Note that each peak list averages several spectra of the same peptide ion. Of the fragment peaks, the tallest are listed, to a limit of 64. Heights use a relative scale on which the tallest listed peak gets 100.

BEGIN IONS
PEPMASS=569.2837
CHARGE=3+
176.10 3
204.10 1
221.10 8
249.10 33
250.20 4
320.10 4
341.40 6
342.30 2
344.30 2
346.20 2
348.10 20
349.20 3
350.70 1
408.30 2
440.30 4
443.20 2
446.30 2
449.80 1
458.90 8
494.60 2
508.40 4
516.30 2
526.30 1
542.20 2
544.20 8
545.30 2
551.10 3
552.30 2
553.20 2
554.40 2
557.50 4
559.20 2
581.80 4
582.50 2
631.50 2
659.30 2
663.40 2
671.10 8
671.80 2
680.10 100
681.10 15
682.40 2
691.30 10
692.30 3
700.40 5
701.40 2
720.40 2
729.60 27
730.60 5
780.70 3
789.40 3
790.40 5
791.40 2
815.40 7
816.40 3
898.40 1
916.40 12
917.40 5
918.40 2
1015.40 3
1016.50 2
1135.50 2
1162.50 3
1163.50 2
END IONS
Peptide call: Q(-17.03)HVPVFVTDEMVGHK
Conf.: very strong
Competing matches: none found
Modified residues: cyclisation to pyroglutamate on Q1
Elemental formula: C77H116N20O22S
Share of listed intensity explained: 77%
Backbone bonds with an ion: 9 of 14
Order not fixed by the main ion series: Q1-H2, P4-V5, V12-K15
Peaks accounted for: 440.30 y4 | 700.40 y6 | 815.40 y7 | 916.40 y8 | 458.90 y8 2+ | 1015.40 y9 | 508.40 y9 2+ | 1162.50 y10 | 581.80 y10 2+ | 680.10 y12 2+ | 729.60 y13 2+ | 249.10 b2 | 348.10 b3 | 544.20 b5 | 691.30 b6 | 790.40 b7 | 446.30 b8 2+ | 1135.50 b10 | 682.40 y6-H2O | 671.10 y12-H2O 2+ | 720.40 y13-H2O 2+ | 221.10 a2 | 320.10 a3 | 545.30 b5 M+1 | 692.30 b6 M+1 | 701.40 y6 M+1 | 791.40 b7 M+1 | 816.40 y7 M+1 | 917.40 y8 M+1 | 1016.50 y9 M+1 | 1163.50 y10 M+1

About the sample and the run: Sample from Escherichia coli. Precursor fragmentation: CID. Fragment m/z values are accurate only to about 0.5.